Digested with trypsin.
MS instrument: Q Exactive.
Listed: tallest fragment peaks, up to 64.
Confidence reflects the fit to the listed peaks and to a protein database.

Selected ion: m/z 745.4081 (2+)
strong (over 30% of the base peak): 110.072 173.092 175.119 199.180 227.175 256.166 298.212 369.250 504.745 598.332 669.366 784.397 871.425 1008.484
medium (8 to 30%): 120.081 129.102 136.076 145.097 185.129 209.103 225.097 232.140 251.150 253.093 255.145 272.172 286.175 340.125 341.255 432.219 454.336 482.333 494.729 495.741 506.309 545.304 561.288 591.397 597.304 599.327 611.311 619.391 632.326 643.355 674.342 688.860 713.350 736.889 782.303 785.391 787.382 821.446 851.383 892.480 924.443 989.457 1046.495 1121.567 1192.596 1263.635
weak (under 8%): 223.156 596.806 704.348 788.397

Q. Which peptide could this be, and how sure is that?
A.
- LLAALHSDAPQTPR (high)

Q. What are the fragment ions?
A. {"y6": 669.366, "y8": 871.425, "y9": 1008.484, "immonium H": 110.072, "b3": 298.212, "b4": 369.250, "b2": 227.175, "a2": 199.180, "y9^2+": 504.745, "y5": 598.332, "internal LAA": 256.166, "y1": 175.119, "y7": 784.397, "a4": 341.255, "internal LH": 251.150, "y12^2+": 632.326, "y2": 272.172, "y10": 1121.567, "y9-H2O^2+": 495.741, "internal HS": 225.097, "y12": 1263.635, "y2-NH3": 255.145, "b6": 619.391, "a6": 591.397, "a5": 454.336, "internal LA": 185.129, "y13^2+": 688.860, "y11": 1192.596, "y10^2+": 561.288, "precursor-NH3^2+": 736.889, "b9": 892.480, "b5": 482.333, "b8": 821.446, "internal HSD": 340.125, "y11^2+ isotope": 597.304, "internal LH-CO": 223.156, "y11^2+": 596.806}

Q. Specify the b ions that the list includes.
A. b2, b3, b4, b5, b6, b8 and b9.

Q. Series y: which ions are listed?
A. y1, y2, y5, y6, y7, y8, y9, y10, y11, y12 and y13.

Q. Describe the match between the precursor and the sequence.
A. The error is -2.2 ppm, given a calculated m/z of 745.4097.

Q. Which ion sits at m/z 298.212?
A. You are looking at b3 at m/z 298.212, which corresponds to the first 3 residues (LLA), charge 1+.